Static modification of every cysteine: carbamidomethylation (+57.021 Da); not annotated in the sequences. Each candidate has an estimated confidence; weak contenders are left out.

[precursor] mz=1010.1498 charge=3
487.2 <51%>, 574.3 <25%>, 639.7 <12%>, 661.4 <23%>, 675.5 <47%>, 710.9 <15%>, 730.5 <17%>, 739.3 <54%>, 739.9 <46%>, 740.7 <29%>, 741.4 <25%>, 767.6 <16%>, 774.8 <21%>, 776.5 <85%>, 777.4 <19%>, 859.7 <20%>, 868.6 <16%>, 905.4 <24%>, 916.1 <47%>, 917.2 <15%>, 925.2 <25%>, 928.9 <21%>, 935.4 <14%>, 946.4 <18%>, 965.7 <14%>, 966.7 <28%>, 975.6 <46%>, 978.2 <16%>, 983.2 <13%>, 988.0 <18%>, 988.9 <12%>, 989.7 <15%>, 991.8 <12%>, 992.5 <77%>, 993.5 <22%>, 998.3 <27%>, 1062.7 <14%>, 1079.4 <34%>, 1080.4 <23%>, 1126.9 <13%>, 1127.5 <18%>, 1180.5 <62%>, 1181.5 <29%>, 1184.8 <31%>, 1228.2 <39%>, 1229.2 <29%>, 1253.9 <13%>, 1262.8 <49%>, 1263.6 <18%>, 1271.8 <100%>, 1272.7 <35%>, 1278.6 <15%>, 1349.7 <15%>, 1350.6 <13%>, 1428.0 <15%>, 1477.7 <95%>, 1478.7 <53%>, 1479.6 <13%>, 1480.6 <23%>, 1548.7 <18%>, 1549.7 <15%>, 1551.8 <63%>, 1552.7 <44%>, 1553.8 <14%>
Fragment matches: {"y4": 487.2, "y5 +S": 574.3, "y6 +S": 661.4, "y8 +ED": 905.4, "y9 +S": 992.5, "y10 +S": 1079.4, "y11 +T": 1180.5, "y14 +PSI": 1477.7, "y14++": 739.3, "y15 +A": 1548.7, "y15++": 774.8, "b12": 1278.6, "b12++": 639.7, "b13 +A": 1349.7, "b13++": 675.5, "b14 +M": 1480.6, "b15 +A": 1551.8, "b17++ +PS": 868.6, "b18++ +I": 925.2, "b19++ +T": 975.6, "b21++ +SS": 1062.7, "b22++ +E": 1127.5, "b23++ +D": 1184.8, "b24++ +S": 1228.2, "b25++ +S": 1271.8, "b28++ +PSQ": 1428.0, "y14-H2O++": 730.5, "b15-H2O++": 767.6, "b18-H2O++": 916.1, "b19-H2O++": 966.7, "b25-H2O++": 1262.8, "b15++ or y7": 776.5, "y9 iso1": 993.5, "y10 iso1": 1080.4, "y11 iso1": 1181.5, "b13 iso1": 1350.6, "y14 iso1": 1478.7, "y15 iso1": 1549.7, "b15 iso1": 1552.7}
Rank 1: PLESLSLHGCLAAMAPSITSSEDSSPSQR
Confidence in the match: 0.99
Mods: only the fixed ones; Mass error: -0.1 ppm; Explained intensity: 74%; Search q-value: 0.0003; Peptide ends: one end was not made by the enzyme; Stretches of unproven order: P1-A12, P16-S17, P26-Q28

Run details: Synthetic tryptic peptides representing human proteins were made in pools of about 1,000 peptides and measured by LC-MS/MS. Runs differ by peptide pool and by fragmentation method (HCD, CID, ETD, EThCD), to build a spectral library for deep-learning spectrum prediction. Experimental condition: run type: standard; material: synthetic tryptic peptide pool. Fragment spectra were generated by CID and measured on Orbitrap Fusion ETD. Fragment m/z values are accurate only to about 0.5. The peptides are synthetic standards.